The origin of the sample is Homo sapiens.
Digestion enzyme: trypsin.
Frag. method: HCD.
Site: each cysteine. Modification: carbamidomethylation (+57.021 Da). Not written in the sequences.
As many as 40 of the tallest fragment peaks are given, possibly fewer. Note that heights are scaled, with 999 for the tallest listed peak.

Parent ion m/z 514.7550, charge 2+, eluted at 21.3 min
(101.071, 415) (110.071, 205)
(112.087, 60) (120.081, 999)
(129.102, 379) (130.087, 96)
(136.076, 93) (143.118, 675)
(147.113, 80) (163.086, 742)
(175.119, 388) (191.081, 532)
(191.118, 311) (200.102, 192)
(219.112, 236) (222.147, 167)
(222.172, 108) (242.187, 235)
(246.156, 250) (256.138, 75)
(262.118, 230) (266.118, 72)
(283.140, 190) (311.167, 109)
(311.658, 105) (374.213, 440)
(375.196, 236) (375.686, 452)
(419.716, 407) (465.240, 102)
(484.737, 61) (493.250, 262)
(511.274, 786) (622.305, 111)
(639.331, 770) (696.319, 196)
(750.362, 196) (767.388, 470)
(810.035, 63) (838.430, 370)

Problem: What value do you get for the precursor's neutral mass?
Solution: In daltons, 1027.495, from (m/z − 1.00728) × 2.

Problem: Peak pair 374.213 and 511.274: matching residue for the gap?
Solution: Gap 137.061: histidine (H), residue mass 137.059.

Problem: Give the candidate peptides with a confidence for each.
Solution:
#1 (+43.01)-FAQQHQAR [firm, 99%]

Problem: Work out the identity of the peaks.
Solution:
101.071  immonium Q
110.071  immonium H
112.087  immonium R-NH3
120.081  immonium F
163.086  a1
175.119  y1
191.081  b1
200.102  int. AQ
246.156  y2
256.138  y4++
262.118  b2
311.658  y5-NH3++
374.213  y3
375.686  y6-NH3++
419.716  y7++
511.274  y4
622.305  y5-NH3
639.331  y5
750.362  y6-NH3
767.388  y6
838.430  y7

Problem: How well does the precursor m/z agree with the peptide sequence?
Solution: Error +0.7 ppm vs. calculated m/z 514.7547.

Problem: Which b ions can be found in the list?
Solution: b1 and b2.

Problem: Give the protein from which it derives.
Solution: NADH dehydrogenase [ubiquinone] flavoprotein 1, mitochondrial (NDUFV1, P49821), residues 453 to 460.

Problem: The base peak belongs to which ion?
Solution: The annotation at m/z 120.081 is immonium F, which stands for the immonium ion of phenylalanine.